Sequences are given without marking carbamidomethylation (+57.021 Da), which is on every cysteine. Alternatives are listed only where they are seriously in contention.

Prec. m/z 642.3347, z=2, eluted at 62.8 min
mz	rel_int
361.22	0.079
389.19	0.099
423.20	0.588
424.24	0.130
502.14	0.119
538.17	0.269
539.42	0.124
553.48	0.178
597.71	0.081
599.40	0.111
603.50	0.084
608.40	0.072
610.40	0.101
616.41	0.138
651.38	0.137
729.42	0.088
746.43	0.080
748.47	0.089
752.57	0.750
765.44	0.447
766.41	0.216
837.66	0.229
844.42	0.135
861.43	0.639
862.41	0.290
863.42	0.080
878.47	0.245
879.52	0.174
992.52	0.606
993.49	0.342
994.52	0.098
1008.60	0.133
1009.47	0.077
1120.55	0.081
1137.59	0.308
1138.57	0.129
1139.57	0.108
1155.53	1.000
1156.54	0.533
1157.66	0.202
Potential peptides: {"KYNLNIDFEK": "99%"}
Molecular formula: C59H90N14O18
Monoisotopic mass: 1282.6558 Da
Precursor error: -0.7 ppm
From protein: Methionine adenosyltransferase (metK, Q600K5)
Protein positions: 207-216
Protein's organism: Mesomycoplasma hyopneumoniae
Measured neutral mass: 1282.655 Da
Order not fixed by the main ion series: none
Ion assignments: 423.20 = y3, 538.17 = y4, 651.38 = y5, 765.44 = y6, 878.47 = y7, 992.52 = y8, 1155.53 = y9, 746.43 = b6, 861.43 = b7, 1008.60 = b8, 1137.59 = b9, 389.19 = b3-NH3, 502.14 = b4-NH3, 616.41 = b5-NH3, 729.42 = b6-NH3, 844.42 = b7-NH3, 1120.55 = b9-NH3, 424.24 = y3 iso1, 766.41 = y6 iso1, 862.41 = b7 iso1, 879.52 = y7 iso1, 993.49 = y8 iso1, 1009.47 = b8 iso1, 1156.54 = y9 iso1

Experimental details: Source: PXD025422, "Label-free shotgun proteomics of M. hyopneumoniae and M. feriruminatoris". Species in the dataset: Mesomycoplasma hyopneumoniae 232 and Mycoplasma feriruminatoris. Recorded for this sample: strain: 232; material: cells; medium: Hayflick medium without glucose with 0.5% sodium pyruvate; time: 48 h growth. Proteins were cut into peptides with trypsin. MS/MS on LTQ Orbitrap Velos, fragmentation by CID. Fragments were measured at unit resolution, so match them within 0.5 m/z.